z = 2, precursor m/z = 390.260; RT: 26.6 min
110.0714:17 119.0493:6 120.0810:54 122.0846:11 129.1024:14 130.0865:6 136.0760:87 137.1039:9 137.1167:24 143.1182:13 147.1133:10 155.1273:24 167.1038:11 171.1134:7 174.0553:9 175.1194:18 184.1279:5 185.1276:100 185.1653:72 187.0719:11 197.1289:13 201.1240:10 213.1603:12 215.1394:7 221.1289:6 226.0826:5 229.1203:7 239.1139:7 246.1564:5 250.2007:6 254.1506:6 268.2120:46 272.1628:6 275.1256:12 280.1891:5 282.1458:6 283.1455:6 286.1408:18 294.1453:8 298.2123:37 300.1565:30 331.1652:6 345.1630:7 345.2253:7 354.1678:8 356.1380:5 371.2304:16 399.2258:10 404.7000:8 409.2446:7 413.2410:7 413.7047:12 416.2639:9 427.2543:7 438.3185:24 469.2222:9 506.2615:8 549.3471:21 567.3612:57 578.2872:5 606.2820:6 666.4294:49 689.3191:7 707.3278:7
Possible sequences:
1) IVEGILK[Label:13C(6)15N(2)], high
PTMs: a heavy SILAC label on K7
Chemical formula: C30[13C]6H66N6[15N]2O10
Calculated monoisotopic mass: 778.5044 Da
Bonds covered: 6 of 6
Protein: Elongin-B (ELOB, Q15370)
Taxon: Homo sapiens
Peak assignments:
137.1167,y1-H2O
155.1273,y1
185.1653,a2
213.1603,b2
250.2007,y2-H2O
268.2120,y2
282.1458,int(EGI-H2O)
286.1408,int(VEG)
300.1565,int(EGI)
371.2304,a4
399.2258,b4
413.2410,int(EGIL)
438.3185,y4
549.3471,y5-H2O
567.3612,y5
666.4294,y6

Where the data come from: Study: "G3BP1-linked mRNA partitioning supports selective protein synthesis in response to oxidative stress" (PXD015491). In terms of species, the sample is from Homo sapiens. Recorded for this sample: strain: PC-3; material: cells; extract: streptavidin pull-down of APEX-biotinylated proteins; silac mix: light empty-vector APEX control and heavy APEX-G3BP1. Enzyme: trypsin. Tandem mass spectra were obtained on Orbitrap Fusion Lumos by means of HCD fragmentation.